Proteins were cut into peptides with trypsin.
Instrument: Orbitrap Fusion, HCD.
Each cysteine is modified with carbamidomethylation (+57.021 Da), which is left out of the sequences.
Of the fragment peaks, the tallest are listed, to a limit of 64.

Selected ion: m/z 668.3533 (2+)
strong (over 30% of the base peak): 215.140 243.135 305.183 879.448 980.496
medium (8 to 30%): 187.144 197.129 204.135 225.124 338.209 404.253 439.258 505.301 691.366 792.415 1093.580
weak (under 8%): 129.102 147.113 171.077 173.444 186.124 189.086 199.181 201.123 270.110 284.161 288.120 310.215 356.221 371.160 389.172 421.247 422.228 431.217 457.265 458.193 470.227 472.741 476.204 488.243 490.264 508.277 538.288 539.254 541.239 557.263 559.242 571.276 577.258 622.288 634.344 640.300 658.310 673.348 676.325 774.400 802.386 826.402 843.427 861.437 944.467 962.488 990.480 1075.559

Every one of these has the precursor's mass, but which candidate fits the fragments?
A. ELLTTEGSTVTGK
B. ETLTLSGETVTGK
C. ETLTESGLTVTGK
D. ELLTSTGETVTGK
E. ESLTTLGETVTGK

Answer: D, ELLTSTGETVTGK.

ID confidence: secure, 99%
Assignments: 129.10 is y1-H2O, 147.11 is y1, 171.08 is internal TS-H2O, 186.12 is y2-H2O, 189.09 is internal TS, 201.12 is internal TV, 204.14 is y2, 215.14 is a2, 225.12 is b2-H2O, 243.14 is b2, 270.11 is internal TGE-H2O, 288.12 is internal TGE, 305.18 is y3, 338.21 is b3-H2O, 356.22 is b3, 389.17 is internal TGET, 404.25 is y4, 431.22 is y9-H2O^2+, 439.26 is b4-H2O, 457.27 is b4, 505.30 is y5, 538.29 is y11-H2O^2+, 634.34 is y6, 673.35 is y7-H2O, 691.37 is y7, 774.40 is y8-H2O, 792.42 is y8, 861.44 is y9-H2O, 879.45 is y9, 962.49 is y10-H2O, 980.50 is y10, 1075.56 is y11-H2O, 1093.58 is y11